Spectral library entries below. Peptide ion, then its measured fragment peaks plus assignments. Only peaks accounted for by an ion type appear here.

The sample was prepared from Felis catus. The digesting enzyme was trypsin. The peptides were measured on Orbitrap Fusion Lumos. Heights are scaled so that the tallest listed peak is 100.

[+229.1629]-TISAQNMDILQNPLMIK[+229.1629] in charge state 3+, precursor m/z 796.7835
101.071	10	Q immonium
104.053	9	M immonium
183.148	7	int PL-CO
211.144	13	int PL
230.170	40	tag ion
243.109	11	int QN
331.219	11	b1
376.276	69	y1
444.302	18	b2
489.360	36	y2
531.335	17	b3
602.373	25	b4
620.402	42	y3
730.430	34	b5
733.482	12	y4
830.537	67	y5
844.473	33	b6
944.582	21	y6
975.518	13	b7
1072.635	10	y7
1090.538	100	b8
1203.620	25	b9
Estimated probability: 99%